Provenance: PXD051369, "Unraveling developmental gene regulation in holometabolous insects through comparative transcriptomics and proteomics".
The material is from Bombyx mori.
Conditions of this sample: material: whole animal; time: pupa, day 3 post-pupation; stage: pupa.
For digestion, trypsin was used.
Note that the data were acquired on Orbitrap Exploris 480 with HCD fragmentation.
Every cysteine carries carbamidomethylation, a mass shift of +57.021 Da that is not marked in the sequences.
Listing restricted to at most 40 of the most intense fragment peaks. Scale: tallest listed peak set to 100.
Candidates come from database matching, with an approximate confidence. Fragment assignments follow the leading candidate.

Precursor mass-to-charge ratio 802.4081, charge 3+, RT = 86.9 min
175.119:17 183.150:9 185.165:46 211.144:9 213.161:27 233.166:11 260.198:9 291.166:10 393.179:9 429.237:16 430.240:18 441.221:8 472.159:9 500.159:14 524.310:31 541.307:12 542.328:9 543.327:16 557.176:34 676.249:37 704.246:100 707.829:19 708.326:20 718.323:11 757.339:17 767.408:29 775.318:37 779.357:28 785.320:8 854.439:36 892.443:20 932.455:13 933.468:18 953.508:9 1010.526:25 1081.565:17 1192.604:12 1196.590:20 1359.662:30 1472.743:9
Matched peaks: y3 +SGK (291.166), y5 +HL (541.307), y7 +PE (767.408), y8 +S (854.439), y9 +V (953.508), y10 +G (1010.526), y11 +A (1081.565), y12 +D (1196.590), y13 +Y (1359.662), y14 +I (1472.743), b2 +VL (213.161), b8 (933.468), b10-NH3 (1192.604), a2 (185.165), internal-QTY (393.179)
Top hit: VLEQTYQAIYDAGVSPEHLSGK (prob. 99%)
Monoisotopic mass: 2404.1911 Da
Mass error: +4.7 ppm
Bond coverage: 11 of 21
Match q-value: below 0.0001
Measured neutral mass: 2404.202 Da